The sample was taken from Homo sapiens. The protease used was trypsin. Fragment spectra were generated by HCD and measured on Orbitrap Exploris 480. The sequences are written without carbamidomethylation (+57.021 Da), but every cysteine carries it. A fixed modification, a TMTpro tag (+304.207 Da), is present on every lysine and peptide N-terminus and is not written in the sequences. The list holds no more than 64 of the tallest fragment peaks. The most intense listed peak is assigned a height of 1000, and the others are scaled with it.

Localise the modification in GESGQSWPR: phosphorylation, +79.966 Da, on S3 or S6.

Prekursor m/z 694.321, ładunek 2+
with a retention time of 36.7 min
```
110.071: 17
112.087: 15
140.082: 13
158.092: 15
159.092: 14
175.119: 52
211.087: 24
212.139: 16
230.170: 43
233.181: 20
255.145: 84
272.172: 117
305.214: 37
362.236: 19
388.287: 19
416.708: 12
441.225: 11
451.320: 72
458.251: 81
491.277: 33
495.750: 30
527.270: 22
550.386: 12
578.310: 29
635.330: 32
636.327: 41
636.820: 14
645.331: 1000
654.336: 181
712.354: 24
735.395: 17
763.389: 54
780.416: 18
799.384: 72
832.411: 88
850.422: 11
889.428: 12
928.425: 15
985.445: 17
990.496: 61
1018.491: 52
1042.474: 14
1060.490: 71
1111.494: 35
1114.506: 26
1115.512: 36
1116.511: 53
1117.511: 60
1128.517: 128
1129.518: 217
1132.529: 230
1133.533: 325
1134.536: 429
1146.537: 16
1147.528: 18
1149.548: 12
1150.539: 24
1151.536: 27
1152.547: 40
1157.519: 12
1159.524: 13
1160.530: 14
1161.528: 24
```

The site of modification is S6; the peptide is GESGQS(+79.97)WPR. b3 at 578.310, b4 at 635.330 and b5 at 763.389 can be matched with the modification on S6, but not with it on S3.

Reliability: 0.99
Fragment annotation:
112.087,imm(R-NH3)
158.092,y1-NH3
159.092,imm(W)
175.119,y1
255.145,y2-NH3
272.172,y2
305.214,cleaved tag
362.236,b1
441.225,y3-NH3
458.251,y3
491.277,b2
527.270,y4-H3PO4
578.310,b3
635.330,b4
645.331,prec-H3PO4++
712.354,y6-H3PO4
735.395,a5
763.389,b5
799.384,y7-H3PO4
832.411,b6-H3PO4
928.425,y8-H3PO4
1018.491,b7-H3PO4